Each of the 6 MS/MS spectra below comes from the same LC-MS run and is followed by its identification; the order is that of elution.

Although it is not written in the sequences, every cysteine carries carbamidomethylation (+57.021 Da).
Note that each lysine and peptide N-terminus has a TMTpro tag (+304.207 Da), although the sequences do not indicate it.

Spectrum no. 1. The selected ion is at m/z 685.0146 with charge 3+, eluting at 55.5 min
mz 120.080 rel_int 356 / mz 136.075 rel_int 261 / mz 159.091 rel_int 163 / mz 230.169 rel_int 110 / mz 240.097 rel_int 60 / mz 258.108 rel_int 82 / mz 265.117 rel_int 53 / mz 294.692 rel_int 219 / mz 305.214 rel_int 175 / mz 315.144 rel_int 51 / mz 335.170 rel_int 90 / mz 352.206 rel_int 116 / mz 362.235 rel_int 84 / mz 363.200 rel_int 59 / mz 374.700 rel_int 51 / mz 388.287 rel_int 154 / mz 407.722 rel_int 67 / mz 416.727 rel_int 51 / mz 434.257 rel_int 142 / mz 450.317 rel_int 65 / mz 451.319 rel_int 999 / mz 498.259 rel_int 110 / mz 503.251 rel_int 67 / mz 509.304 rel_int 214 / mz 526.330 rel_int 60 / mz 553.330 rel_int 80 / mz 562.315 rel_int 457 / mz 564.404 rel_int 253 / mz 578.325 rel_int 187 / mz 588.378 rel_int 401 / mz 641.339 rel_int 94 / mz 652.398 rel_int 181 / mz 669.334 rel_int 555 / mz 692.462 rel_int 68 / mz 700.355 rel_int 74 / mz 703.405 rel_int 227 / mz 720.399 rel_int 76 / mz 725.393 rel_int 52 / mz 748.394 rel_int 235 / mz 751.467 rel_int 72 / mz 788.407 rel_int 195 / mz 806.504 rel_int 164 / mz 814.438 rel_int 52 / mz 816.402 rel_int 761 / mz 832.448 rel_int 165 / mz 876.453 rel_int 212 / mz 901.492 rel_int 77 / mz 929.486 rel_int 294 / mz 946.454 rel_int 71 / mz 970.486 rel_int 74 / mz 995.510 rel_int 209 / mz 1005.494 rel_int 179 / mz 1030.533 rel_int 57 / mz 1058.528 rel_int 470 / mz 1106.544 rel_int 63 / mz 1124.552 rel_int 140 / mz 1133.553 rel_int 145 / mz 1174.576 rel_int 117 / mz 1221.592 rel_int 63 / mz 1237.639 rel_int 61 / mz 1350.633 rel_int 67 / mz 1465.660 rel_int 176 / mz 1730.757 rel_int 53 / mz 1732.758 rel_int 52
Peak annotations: 451.319 = y1; 588.378 = y2; 294.692 = y2^2; 703.405 = y3; 352.206 = y3^2; 832.448 = y4; 416.727 = y4^2; 995.510 = y5; 498.259 = y5^2; 1124.552 = y6; 1237.639 = y7; 362.235 = b1; 509.304 = b2; 669.334 = b3; 816.402 = b4; 929.486 = b5; 1058.528 = b6; 1221.592 = b7; 1350.633 = b8; 1465.660 = b9; 814.438 = y4-H2O; 407.722 = y4-H2O^2; 1106.544 = y6-H2O; 641.339 = a3; 788.407 = a4; 901.492 = a5; 1030.533 = a6; 120.080 = Imm-F; 136.075 = Imm-Y; 305.214 = whole tag
Interpretation: GFCFLEYEDHK (99%)
Modifications: only the fixed ones | Error: -2.5 ppm | Cleavages seen: 10 of 10

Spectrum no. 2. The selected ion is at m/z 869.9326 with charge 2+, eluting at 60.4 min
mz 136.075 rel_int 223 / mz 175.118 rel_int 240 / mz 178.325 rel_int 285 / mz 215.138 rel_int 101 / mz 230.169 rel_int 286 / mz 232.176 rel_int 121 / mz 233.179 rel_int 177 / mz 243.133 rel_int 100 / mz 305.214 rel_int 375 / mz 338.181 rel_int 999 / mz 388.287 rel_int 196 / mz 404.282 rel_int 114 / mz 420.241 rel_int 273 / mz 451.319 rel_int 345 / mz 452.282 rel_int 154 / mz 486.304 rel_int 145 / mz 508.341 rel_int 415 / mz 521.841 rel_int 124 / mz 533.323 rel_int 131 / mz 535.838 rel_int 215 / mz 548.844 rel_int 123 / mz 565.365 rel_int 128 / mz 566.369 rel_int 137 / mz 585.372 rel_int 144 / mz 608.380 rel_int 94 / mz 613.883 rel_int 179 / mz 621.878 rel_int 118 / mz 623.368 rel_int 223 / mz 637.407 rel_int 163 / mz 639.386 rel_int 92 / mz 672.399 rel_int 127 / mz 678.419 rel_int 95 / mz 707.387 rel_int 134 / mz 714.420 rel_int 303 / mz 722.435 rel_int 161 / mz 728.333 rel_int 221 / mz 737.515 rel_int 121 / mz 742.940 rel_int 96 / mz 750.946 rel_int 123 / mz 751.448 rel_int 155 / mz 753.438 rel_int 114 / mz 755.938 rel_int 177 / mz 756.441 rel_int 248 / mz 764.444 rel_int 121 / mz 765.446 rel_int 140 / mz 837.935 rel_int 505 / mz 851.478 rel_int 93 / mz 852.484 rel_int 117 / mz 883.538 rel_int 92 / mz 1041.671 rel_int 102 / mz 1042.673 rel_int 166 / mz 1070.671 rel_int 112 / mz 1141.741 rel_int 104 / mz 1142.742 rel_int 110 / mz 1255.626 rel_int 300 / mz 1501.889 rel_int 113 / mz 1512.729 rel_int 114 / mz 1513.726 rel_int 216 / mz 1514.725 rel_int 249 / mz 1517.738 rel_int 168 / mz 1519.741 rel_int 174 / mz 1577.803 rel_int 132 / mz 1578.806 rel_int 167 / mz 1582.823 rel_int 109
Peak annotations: 175.118 = y1; 338.181 = y2; 420.241 = b1; 533.323 = b2; 707.387 = b4; 1255.626 = y11-CH4SO; 837.935 = precursor-CH4SO^2; 136.075 = Imm-Y; 305.214 = whole tag
Interpretation: DISSITM[+15.9949]FADYR (90%)
Modifications: oxidation on M7 | Error: -3.6 ppm | Cleavages seen: 5 of 11

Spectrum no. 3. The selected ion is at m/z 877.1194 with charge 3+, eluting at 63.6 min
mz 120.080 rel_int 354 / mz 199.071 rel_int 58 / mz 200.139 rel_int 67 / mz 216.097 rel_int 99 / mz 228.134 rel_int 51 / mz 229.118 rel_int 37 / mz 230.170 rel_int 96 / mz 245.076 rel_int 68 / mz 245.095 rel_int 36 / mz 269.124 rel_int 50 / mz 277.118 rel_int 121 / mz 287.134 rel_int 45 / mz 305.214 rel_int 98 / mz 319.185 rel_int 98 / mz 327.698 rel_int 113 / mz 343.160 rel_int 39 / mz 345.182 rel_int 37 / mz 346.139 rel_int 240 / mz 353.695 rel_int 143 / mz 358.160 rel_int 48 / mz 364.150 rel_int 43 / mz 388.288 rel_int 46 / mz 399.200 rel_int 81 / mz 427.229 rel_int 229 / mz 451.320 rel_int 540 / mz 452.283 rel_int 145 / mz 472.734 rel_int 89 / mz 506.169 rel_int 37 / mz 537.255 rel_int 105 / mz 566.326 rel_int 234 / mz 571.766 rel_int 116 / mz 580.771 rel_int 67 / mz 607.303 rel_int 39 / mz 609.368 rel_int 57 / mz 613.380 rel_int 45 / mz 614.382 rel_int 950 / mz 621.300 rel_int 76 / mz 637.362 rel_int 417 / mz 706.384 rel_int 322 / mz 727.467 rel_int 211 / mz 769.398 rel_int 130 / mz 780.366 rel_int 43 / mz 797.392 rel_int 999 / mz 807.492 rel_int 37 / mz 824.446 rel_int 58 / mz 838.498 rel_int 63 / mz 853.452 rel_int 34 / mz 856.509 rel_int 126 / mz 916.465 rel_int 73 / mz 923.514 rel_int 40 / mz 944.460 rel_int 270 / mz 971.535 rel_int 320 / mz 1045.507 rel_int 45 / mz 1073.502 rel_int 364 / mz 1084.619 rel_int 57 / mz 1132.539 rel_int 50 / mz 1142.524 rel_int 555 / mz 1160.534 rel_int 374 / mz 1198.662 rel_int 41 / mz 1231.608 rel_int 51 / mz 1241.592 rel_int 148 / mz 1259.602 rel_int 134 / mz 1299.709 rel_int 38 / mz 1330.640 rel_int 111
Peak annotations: 451.320 = y1; 614.382 = y2; 727.467 = y3; 856.509 = y4; 971.535 = y5; 1084.619 = y6; 1198.662 = y7; 1299.709 = y8; 452.283 = b1; 566.326 = b2; 637.362 = b3; 797.392 = b4; 944.460 = b5; 1073.502 = b6; 1160.534 = b7; 1259.602 = b8; 1330.640 = b9; 838.498 = y4-H2O; 780.366 = b4-NH3; 1142.524 = b7-H2O; 1241.592 = b8-H2O; 609.368 = a3; 769.398 = a4; 916.465 = a5; 1045.507 = a6; 1132.539 = a7; 1231.608 = a8; 200.139 = internal-NI-CO; 216.097 = internal-TN; 228.134 = internal-NI; 229.118 = internal-ID; 245.076 = internal-DE; 269.124 = internal-ATN-H2O; 277.118 = internal-FE; 287.134 = internal-ATN; 343.160 = internal-NID; 346.139 = internal-FES-H2O; 358.160 = internal-IDE; 364.150 = internal-FES; 120.080 = Imm-F; 305.214 = whole tag
Interpretation: FNACFESVATNIDEIYK (99%)
Modifications: only the fixed ones | Error: -1.0 ppm | Cleavages seen: 16 of 16

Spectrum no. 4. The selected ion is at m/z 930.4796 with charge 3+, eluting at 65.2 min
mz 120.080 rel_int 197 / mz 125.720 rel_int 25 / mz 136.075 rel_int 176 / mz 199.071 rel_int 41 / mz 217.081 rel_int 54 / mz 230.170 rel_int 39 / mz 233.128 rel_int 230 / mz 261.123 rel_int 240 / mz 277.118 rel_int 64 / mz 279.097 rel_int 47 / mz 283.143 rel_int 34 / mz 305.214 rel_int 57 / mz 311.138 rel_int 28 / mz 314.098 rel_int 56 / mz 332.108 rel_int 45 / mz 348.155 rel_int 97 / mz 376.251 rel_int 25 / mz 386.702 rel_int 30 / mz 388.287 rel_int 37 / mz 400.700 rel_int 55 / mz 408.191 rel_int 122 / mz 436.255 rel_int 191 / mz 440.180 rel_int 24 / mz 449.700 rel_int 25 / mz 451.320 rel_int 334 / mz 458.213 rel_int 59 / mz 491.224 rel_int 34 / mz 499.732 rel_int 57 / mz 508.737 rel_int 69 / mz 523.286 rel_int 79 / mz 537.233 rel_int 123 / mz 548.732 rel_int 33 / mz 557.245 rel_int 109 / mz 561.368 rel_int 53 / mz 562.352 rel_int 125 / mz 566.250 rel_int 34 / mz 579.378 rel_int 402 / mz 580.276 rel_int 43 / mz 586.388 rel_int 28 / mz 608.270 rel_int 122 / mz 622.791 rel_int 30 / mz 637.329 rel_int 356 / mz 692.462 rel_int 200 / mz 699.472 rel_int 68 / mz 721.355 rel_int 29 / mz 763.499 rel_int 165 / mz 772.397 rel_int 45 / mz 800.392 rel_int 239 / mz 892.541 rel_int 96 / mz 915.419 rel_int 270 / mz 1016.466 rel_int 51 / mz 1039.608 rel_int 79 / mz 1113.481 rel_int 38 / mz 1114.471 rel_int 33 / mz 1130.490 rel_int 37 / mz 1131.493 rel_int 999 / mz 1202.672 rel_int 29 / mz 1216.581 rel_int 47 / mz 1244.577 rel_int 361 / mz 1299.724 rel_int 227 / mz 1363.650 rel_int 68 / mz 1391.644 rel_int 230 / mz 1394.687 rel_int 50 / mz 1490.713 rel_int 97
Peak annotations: 451.320 = y1; 579.378 = y2; 692.462 = y3; 763.499 = y4; 892.541 = y5; 1039.608 = y6; 1202.672 = y7; 1299.724 = y8; 436.255 = b1; 523.286 = b2; 637.329 = b3; 800.392 = b4; 915.419 = b5; 1016.466 = b6; 1131.493 = b7; 1244.577 = b8; 1391.644 = b9; 1490.713 = b10; 561.368 = y2-H2O; 562.352 = y2-NH3; 1113.481 = b7-H2O; 1114.471 = b7-NH3; 772.397 = a4; 1216.581 = a8; 1363.650 = a9; 199.071 = internal-DT-H2O; 217.081 = internal-DT; 233.128 = internal-PY-CO; 261.123 = internal-PY; 277.118 = internal-FE; 279.097 = internal-YD; 283.143 = internal-YF-CO; 311.138 = internal-YF; 314.098 = internal-DTD-H2O; 332.108 = internal-DTD; 348.155 = internal-FEA; 408.191 = internal-PYF; 440.180 = internal-YFE; 537.233 = internal-PYFE; 608.270 = internal-PYFEA; 721.355 = internal-PYFEAI; 120.080 = Imm-F; 136.075 = Imm-Y; 305.214 = whole tag
Interpretation: MSNYDTDLFVPYFEAIQK (99%)
Modifications: only the fixed ones | Error: -3.9 ppm | Cleavages seen: 17 of 17

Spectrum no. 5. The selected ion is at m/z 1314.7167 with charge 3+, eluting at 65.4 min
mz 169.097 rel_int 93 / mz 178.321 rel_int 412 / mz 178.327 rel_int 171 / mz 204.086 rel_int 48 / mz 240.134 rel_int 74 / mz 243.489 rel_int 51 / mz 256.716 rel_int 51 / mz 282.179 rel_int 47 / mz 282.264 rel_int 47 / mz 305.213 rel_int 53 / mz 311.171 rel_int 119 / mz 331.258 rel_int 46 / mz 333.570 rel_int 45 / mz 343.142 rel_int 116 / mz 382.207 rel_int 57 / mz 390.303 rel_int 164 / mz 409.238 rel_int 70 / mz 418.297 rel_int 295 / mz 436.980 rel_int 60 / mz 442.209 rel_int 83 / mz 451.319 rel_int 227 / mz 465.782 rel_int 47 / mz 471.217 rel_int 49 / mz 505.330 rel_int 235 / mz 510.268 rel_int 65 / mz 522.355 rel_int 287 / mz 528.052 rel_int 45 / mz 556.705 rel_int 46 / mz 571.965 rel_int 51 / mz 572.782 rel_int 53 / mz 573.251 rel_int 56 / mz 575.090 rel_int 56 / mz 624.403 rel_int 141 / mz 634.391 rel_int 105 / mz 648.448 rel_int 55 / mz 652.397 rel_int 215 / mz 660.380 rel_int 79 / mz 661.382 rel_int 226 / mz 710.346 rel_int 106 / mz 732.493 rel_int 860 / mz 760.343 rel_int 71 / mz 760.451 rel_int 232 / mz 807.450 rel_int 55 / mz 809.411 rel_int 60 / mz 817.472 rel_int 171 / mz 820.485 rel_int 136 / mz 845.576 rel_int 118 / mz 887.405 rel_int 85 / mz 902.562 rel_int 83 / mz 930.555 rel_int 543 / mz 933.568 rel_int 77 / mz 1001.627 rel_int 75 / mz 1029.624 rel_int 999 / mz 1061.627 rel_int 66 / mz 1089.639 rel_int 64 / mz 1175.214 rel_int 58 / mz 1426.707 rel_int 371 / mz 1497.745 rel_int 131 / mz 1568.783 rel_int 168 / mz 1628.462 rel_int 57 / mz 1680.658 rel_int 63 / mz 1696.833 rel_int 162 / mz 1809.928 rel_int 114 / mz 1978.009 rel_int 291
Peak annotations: 451.319 = y1; 522.355 = y2; 732.493 = y4; 845.576 = y5; 1089.639 = y7; 418.297 = b1; 661.382 = b3; 760.451 = b4; 817.472 = b5; 930.555 = b6; 1029.624 = b7; 505.330 = y2-NH3; 390.303 = a1; 902.562 = a6; 1001.627 = a7; 169.097 = internal-PA; 240.134 = internal-PAA; 282.179 = internal-PIA; 311.171 = internal-PAAA; 343.142 = internal-PMGG; 382.207 = internal-PAAAA; 442.209 = internal-PMGGV; 510.268 = internal-PAAAAQ; 573.251 = internal-PMGGVM; 305.213 = whole tag
Interpretation: IQDVGLVPMGGVMSGAVPAAAAQEAVEEDIPIAK (90%)
Modifications: only the fixed ones | Error: +3.6 ppm | Cleavages seen: 11 of 33

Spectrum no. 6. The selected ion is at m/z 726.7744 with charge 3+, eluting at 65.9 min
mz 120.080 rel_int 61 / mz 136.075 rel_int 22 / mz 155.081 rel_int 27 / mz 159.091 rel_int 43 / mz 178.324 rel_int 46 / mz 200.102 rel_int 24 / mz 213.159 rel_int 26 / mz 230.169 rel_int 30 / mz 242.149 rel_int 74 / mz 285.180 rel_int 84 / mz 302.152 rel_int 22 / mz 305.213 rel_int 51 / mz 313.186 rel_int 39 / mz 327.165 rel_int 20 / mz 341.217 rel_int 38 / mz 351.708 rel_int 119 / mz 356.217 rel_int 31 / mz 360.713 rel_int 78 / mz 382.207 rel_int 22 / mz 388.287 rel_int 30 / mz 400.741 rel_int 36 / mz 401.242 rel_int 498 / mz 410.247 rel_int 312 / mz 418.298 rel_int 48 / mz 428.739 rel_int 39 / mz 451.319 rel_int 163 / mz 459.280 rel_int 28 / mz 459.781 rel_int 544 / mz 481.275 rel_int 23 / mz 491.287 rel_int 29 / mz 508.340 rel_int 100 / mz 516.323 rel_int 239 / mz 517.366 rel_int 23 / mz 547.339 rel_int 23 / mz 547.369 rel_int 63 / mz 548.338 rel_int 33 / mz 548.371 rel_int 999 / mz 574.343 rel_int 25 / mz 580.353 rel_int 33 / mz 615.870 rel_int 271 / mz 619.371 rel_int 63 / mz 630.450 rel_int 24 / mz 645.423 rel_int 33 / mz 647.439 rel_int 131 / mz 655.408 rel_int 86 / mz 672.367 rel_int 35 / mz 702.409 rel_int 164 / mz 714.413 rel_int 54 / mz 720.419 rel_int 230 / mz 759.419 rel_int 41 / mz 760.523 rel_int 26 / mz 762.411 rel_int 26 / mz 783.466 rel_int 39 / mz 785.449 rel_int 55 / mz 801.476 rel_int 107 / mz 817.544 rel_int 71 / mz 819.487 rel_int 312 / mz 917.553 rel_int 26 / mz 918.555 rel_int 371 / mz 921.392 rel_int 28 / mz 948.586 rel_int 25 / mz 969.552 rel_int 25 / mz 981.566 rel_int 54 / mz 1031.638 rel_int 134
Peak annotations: 451.319 = y1; 548.371 = y2; 647.439 = y3; 760.523 = y4; 817.544 = y5; 948.586 = y6; 574.343 = y8^2; 548.338 = b3; 619.371 = b4; 720.419 = b5; 819.487 = b6; 918.555 = b7; 1031.638 = b8; 702.409 = b5-H2O; 801.476 = b6-H2O; 200.102 = internal-QA; 213.159 = internal-VL; 242.149 = internal-LQ; 302.152 = internal-MGL; 313.186 = internal-LQA; 341.217 = internal-VLQ; 305.213 = whole tag
Interpretation: ATAATVVLQAMGLVPK (99%)
Modifications: only the fixed ones | Error: -4.1 ppm | Cleavages seen: 12 of 15

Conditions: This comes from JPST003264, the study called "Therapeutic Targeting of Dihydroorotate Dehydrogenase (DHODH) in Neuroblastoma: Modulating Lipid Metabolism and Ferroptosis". The sample derives from Homo sapiens. Experimental condition: strain: SK-N-BE(2)C; material: cells; medium: DMEM with 10% fetal bovine serum; mixed conditions: Regorafenib vs DMSO vehicle, DHODH shRNA knockdown vs LacZ control; fraction: fraction 7. For digestion, trypsin was used. Recorded with HCD fragmentation (instrument: Orbitrap Fusion Lumos).